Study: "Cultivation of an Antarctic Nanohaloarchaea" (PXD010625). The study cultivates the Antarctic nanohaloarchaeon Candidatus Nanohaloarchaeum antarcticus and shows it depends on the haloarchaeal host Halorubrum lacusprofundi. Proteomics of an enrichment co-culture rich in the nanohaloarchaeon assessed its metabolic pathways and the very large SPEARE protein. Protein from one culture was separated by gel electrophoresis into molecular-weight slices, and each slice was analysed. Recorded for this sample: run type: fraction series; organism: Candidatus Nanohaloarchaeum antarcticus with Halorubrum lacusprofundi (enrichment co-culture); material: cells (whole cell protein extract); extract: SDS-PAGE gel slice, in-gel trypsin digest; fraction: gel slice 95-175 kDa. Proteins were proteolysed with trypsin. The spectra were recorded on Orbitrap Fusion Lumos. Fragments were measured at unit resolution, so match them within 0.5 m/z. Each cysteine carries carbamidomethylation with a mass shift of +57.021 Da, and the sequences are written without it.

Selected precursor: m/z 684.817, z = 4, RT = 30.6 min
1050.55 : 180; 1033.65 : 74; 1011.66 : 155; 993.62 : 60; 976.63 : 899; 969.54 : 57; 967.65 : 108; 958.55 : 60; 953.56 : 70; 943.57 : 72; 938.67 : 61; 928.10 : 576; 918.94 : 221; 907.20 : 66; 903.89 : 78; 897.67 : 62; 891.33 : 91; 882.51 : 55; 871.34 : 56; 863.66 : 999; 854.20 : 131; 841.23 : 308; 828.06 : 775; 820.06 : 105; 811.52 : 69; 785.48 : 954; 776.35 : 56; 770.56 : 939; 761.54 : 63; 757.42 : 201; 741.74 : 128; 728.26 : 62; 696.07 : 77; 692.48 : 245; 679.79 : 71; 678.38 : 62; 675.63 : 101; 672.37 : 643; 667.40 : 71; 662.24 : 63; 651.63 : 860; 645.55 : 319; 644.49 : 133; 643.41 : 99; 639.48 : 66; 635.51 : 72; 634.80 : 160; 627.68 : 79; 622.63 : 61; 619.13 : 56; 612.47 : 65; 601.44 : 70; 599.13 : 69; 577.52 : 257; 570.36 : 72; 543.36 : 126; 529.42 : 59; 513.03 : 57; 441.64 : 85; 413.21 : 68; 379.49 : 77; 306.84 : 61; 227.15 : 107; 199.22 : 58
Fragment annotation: 811.52 [y6], 577.52 [y9^2], 634.80 [y10^2], 692.48 [y11^2], 741.74 [y12^2], 770.56 [y13^2], 828.06 [y14^2], 863.66 [y15^2], 928.10 [y16^2], 976.63 [y17^2], 651.63 [y17^3], 543.36 [b5], 672.37 [b6], 785.48 [b7], 882.51 [b8], 1011.66 [b9], 918.94 [y16-18^2], 993.62 [b9-18], 644.49 [a6], 757.42 [a7], 967.65 [y7 or y17-18^2]
Peptide candidates:
  ATRVDELPEADGVDDEGREYWTGR: very strong
Molecular formula: C115H174N34O44 | Matched intensity: 70% | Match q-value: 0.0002 | Order not shown by the fragments: A1-D5, E16-R18, E19-R24